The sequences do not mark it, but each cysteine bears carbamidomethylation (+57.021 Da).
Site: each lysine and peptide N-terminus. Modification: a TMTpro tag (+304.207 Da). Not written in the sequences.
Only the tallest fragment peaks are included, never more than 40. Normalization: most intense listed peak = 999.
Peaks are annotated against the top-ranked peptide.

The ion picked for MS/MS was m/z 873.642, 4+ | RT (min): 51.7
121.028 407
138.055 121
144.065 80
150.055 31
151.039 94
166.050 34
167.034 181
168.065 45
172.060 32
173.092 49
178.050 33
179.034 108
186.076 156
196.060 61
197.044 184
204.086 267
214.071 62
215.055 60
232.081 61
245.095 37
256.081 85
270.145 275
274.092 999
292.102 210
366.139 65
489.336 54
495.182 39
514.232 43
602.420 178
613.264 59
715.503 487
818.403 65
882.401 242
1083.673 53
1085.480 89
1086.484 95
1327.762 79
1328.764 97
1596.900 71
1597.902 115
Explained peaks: 138.06 oxonium HexNAc fragment, 144.07 oxonium HexNAc fragment, 168.07 oxonium HexNAc-2H2O, 173.09 y2, 186.08 oxonium HexNAc-H2O, 204.09 oxonium HexNAc, 245.10 int PM[+15.9949], 270.15 y3, 274.09 oxonium NeuAc-H2O, 292.10 oxonium NeuAc, 366.14 oxonium HexHexNAc, 489.34 b2, 514.23 y5, 602.42 b3, 613.26 int PPSSPM[+15.9949], 715.50 b4, 818.40 y9-CH4SO, 882.40 y9, 1083.67 b8, 1327.76 b10, 1328.76 b10 isotope, 1596.90 Y0, 1597.90 Y0 isotope
Peptide: ALLIPPSSPM[+15.9949]PGP with O-linked sugar of composition HexNAc2Hex2NeuAc4 (+1894.646 Da); the site is not settled
Est. probability: 0.90
Measured neutral mass: 3490.539 Da

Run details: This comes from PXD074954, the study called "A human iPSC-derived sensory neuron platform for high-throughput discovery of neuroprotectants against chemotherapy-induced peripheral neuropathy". The origin of the sample is Homo sapiens. Recorded for this sample: run type: fraction series; extract: Fe-NTA phosphopeptide enrichment; fraction: 18. Proteins were cut into peptides with trypsin. Note that the data were acquired on Orbitrap Ascend with HCD fragmentation.